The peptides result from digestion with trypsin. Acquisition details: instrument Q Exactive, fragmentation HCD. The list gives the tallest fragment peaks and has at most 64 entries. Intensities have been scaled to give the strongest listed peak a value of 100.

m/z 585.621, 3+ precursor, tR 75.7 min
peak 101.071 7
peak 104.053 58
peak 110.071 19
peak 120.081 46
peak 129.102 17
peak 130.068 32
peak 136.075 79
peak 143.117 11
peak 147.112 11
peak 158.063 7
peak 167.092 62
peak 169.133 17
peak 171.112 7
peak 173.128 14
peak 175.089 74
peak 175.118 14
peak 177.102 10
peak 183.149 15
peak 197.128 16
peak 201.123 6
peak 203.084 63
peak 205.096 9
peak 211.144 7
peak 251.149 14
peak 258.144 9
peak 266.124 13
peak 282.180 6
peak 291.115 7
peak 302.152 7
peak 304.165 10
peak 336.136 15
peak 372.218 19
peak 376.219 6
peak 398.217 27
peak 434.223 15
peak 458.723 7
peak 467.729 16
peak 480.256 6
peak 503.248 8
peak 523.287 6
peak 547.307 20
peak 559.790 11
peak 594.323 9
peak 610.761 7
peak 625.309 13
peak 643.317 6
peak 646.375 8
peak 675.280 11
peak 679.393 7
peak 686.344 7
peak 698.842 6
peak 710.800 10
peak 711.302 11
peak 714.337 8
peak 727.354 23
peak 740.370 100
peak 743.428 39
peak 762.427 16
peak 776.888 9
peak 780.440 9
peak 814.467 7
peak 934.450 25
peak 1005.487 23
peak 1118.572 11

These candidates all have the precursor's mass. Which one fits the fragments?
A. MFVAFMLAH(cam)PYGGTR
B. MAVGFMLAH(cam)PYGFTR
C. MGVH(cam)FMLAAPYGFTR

B. Match counts for b and y ions: 1 for A, 16 for B and 4 for C.

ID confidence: 90%
Identified fragments:
ion	m/z
immonium M	104.053
immonium H	110.071
immonium F	120.081
immonium Y	136.075
internal-AV-CO	143.117
internal-AV	171.112
a2	175.089
y1	175.118
internal-GF-CO	177.102
b2	203.084
internal-GF	205.096
internal-AH(cam)	266.124
b3	302.152
internal-VGF	304.165
internal-GFM	336.136
y7-H2O(2+)	458.723
y7(2+)	467.729
y4	480.256
y8(2+)	503.248
y9(2+)	559.790
y10(2+)	625.309
y5	643.317
y11(2+)	698.842
y12(2+)	727.354
y6	740.370
y13(2+)	776.888
y7	934.450
y8	1005.487
y9	1118.572